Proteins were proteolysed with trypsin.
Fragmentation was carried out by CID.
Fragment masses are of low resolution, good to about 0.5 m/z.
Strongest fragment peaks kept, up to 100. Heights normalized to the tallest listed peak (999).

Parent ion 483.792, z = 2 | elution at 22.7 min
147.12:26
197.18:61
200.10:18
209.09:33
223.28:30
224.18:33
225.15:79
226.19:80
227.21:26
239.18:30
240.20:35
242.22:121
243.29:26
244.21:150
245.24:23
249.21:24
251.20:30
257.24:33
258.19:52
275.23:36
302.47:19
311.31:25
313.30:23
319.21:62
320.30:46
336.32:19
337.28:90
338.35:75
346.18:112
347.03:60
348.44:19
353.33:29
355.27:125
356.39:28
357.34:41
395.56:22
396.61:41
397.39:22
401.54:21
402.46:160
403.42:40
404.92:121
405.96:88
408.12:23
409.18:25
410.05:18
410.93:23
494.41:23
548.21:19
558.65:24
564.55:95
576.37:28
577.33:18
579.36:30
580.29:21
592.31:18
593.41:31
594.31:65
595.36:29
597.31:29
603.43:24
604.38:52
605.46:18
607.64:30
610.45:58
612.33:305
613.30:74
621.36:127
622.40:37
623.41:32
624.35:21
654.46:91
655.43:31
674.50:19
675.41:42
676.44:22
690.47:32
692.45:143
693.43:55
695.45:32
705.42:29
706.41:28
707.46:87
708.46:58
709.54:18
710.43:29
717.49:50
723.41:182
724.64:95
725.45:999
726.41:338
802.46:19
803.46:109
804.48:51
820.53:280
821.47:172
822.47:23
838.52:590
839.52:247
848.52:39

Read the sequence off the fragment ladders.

Given a precursor m/z of 483.792 and a charge of 2+, the neutral mass equals 965.569 Da.

y ions read from the C-terminal end; the starting point is water plus a proton (19.018):
y1 147.12: +128.10 = K/Q
y2 275.23: +128.11 = K/Q
y3 346.18: +70.95 = A
y5 612.33: +266.15 = a gap that may be E + H (this step gives no order)
y6 725.45: +113.12 = L/I
y7 838.52: +113.07 = L/I
What is left from the last y ion to MH+: 128.06 = K/Q

Series: b; read from: N-terminus; start: a proton (1.007):
b2 242.22: +241.21 = a gap that may be K/Q + L/I (this step gives no order)
b3 355.27: +113.05 = L/I
b5 621.36: +266.09 = a gap that may be E + H (this step gives no order)
b6 692.45: +71.09 = A
b7 820.53: +128.08 = K/Q
Difference between MH+ less water and the last b ion: 128.04 = K/Q

Sequence with mass gaps: (K/Q)LL[266.09]A(K/Q)(K/Q). I and L are not distinguished.

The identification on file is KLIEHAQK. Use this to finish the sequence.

EH accounts for the 266.09 gap (calc. 266.102).
Peptide mass: 965.566 Da (calculated).

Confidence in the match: near certain
Annotation:
147.12,y1
224.18,b2-H2O
225.15,b2-NH3
242.22,b2
257.24,y2-H2O
258.19,y2-NH3
275.23,y2
337.28,b3-H2O
346.18,y3
355.27,b3
356.39,b3 13C
594.31,y5-H2O
603.43,b5-H2O
604.38,b5-NH3
605.46,b5-NH3 13C
612.33,y5
613.30,y5 13C
621.36,b5
622.40,b5 13C
675.41,b6-NH3
676.44,b6-NH3 13C
692.45,b6
693.43,b6 13C
707.46,y6-H2O
725.45,y6
726.41,y6 13C
802.46,b7-H2O
803.46,b7-NH3
804.48,b7-NH3 13C
820.53,b7
838.52,y7
839.52,y7 13C